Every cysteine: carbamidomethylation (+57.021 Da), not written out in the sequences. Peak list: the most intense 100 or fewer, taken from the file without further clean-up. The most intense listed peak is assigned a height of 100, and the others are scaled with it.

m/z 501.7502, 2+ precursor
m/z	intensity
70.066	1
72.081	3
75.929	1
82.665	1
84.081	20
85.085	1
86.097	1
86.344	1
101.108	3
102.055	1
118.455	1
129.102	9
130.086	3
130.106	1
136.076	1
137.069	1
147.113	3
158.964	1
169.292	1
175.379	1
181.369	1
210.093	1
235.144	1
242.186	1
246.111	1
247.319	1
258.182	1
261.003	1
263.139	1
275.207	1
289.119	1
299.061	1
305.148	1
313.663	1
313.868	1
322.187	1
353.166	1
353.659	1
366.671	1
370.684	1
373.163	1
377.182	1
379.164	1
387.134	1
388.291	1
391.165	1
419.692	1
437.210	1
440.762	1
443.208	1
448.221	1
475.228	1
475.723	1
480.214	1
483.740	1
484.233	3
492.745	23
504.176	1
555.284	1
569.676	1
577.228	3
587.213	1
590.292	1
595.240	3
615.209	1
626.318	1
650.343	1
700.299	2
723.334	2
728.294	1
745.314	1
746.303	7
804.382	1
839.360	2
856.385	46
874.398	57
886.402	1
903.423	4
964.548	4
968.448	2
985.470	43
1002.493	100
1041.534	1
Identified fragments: y1 = 147.113; y2 = 275.207; y3 = 388.291; y4 = 555.284; y5 = 626.318; y5^2 = 313.663; y6^2 = 370.684; y7 = 903.423; b2 = 263.139; b3 = 377.182; b4 = 448.221; b5 = 615.209; b6 = 728.294; b7 = 856.385; y1-H2O = 129.102; y1-NH3 = 130.086; y2-NH3 = 258.182; y5-NH3^2 = 305.148; y6-NH3 = 723.334; y7-NH3 = 886.402; y7-H2O^2 = 443.208; b7-NH3 = 839.360; b7-H2O^2 = 419.692; a2 = 235.144; a5 = 587.213; a6 = 700.299; prec-H2O^2 = 492.745; prec = 1002.493; internal AE(+37.95)LK = 480.214; imm V = 72.081; imm K-NH3 = 84.081; imm L/I = 86.097; imm K = 101.108; imm Y = 136.076; imm K-NH3+i = 85.085; y1-H2O+i = 130.106
Match: VYNAELKK + a calcium ion in place of two protons (+37.947 Da) (site open)
Reliability: 90%
Source protein: ABC uptake transporter, substrate-binding protein (NVIE_024150, A0A060HND3)

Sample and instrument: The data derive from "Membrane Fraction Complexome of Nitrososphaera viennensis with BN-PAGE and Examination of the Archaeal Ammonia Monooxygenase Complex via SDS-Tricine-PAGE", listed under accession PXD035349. Derived from Nitrososphaera viennensis EN76. Sample details: strain: EN76; material: membrane fraction; medium: freshwater medium with ammonium chloride and pyruvate; setting: continuous bioreactor culture; extract: n-dodecyl-beta-D-maltoside solubilised membrane proteins, gel bands. Digestion enzyme: trypsin. Instrument of acquisition: Q Exactive HF. Processing: isotope clusters collapsed and converted to charge 1; other peaks left as measured.